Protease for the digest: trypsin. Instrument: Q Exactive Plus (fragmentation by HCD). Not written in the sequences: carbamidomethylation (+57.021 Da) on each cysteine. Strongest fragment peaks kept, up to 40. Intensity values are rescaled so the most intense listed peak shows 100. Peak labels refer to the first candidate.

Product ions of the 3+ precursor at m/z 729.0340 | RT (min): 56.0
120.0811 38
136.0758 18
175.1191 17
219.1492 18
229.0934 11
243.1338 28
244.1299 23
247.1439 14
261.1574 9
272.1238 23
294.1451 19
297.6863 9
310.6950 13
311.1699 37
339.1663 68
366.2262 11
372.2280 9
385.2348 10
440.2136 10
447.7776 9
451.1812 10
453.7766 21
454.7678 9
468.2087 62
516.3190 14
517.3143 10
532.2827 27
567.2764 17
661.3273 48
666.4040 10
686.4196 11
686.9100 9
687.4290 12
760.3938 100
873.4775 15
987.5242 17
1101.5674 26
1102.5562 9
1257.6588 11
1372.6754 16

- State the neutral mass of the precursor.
  2184.080 Da, the result of (m/z minus 1.00728) times 3.

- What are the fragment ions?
  175.1191 y1 +R, 532.2827 y4 +TQQ, 661.3273 y5 +E, 760.3938 y6 +V, 873.4775 y7 +I, 987.5242 y8 +N, 1101.5674 y9 +N, 1257.6588 y11 +GV, 1372.6754 y12 +D, 339.1663 b3 +(pyro)-QNL, 468.2087 b4 +E, 567.2764 b5 +V, 451.1812 b4-17, 311.1699 a3, 440.2136 a4, 219.1492 internal VF-28, 229.0934 internal NN, 243.1338 internal LE, 247.1439 internal VF, 272.1238 internal VDG, 120.0811 Imm-F

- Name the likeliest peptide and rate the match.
  (pyro)-QNLEVFVDGVNNIVETQQR
How sure: 0.99

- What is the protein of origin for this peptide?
  PPi-type phosphoenolpyruvate carboxykinase lobe 2 domain-containing protein (A1356_06190, A0AA91DF66, Methylomonas koyamae), residues 1005 to 1023.

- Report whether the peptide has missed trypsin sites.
  No, none.

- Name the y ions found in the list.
  y1, y4, y5, y6, y7, y8, y9, y11 and y12.

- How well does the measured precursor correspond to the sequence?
  Error in ppm: -0.4 (calculated m/z 729.0343).